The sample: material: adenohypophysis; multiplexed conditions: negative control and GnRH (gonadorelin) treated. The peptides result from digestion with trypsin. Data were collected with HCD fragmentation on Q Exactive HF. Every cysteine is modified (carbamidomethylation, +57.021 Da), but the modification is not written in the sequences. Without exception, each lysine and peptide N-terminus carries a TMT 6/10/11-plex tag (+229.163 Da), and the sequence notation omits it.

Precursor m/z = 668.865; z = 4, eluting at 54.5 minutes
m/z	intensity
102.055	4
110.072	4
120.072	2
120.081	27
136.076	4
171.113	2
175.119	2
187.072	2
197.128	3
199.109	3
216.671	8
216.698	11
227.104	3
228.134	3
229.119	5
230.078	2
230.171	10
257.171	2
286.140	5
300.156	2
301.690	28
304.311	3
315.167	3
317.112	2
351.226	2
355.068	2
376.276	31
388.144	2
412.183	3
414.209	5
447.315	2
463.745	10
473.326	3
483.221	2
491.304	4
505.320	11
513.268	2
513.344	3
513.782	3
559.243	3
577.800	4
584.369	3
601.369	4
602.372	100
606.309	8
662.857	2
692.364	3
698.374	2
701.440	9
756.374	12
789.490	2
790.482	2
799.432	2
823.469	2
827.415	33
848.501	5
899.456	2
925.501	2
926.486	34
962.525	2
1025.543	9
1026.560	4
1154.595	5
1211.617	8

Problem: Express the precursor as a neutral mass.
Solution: In daltons, 2671.431, from (m/z − 1.00728) × 4.

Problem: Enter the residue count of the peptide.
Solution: 21 residues in total.

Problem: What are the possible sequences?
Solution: YFSEAVVEGLASDGGLFVPEK, 99%

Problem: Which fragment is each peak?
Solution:
* 102.055 = immonium E
* 120.081 = immonium F
* 136.076 = immonium Y
* 171.113 = int. AV
* 187.072 = int. EG
* 197.128 = int. VP
* 199.109 = int. PE-CO
* 227.104 = int. PE
* 228.134 = int. GGL
* 229.119 = int. VE
* 230.078 = int. DGG
* 230.171 = intact tag
* 286.140 = int. VEG
* 300.156 = int. EAV
* 301.690 = y3++
* 317.112 = int. SDGG
* 351.226 = y4++
* 376.276 = y1+
* 505.320 = y2+
* 602.372 = y3+
* 701.440 = y4+
* 756.374 = b4+
* 827.415 = b5+
* 926.486 = b6+
* 1025.543 = b7+
* 1154.595 = b8+
* 1211.617 = b9+

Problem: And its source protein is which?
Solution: Threonine synthase-like 1 (Thnsl1, E9PTK4), residues 250 to 270.

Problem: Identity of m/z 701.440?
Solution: That peak, m/z 701.440, is y4+: the last 4 residues (VPEK), charge 1+.